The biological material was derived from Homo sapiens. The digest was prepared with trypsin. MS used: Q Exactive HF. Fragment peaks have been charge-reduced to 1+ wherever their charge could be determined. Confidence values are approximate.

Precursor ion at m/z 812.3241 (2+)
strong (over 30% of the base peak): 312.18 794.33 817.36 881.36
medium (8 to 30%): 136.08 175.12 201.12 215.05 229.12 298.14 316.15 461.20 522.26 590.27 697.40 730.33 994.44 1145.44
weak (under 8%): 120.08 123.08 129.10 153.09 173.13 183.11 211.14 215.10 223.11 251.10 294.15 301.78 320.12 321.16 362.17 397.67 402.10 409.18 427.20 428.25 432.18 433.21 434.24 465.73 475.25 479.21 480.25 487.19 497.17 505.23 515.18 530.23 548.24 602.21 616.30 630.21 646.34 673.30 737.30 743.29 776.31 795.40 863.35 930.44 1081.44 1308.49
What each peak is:
* 175.12 = y(1)
* 312.18 = y(2)
* 427.20 = y(3)
* 590.27 = y(4)
* 737.30 = y(5)
* 794.33 = y(6)
* 397.67 = y(6)++
* 881.36 = y(7)
* 994.44 = y(8)
* 1145.44 = y(9)
* 1308.49 = y(10)
* 229.12 = b(2)
* 316.15 = b(3)
* 479.21 = b(4)
* 630.21 = b(5)
* 743.29 = b(6)
* 673.30 = y(5)-CH4SO
* 730.33 = y(6)-CH4SO
* 776.31 = y(6)-H2O
* 817.36 = y(7)-CH4SO
* 863.35 = y(7)-H2O
* 432.18 = y(7)-H2O++
* 930.44 = y(8)-CH4SO
* 1081.44 = y(9)-CH4SO
* 298.14 = b(3)-H2O
* 461.20 = b(4)-H2O
* 201.12 = a(2)
* 602.21 = a(5)
* 223.11 = SY-CO internal
* 251.10 = SY internal
* 402.10 = SYC(+47.98) internal
* 515.18 = LSYC(+47.98) internal
* 136.08 = immonium Y
ID: DLSYC(+47.98)LSGM(+15.99)YDHR [very likely, 90%]
PTMs: trioxidation on C5 and oxidation on M9; Molecular formula: C66H98N18O26S2; Monoisotopic mass: 1622.6341 Da; Mass error: -0.3 ppm; Matched intensity: 80%; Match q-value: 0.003; Protein's organism: Homo sapiens; Measured neutral mass: 1622.634 Da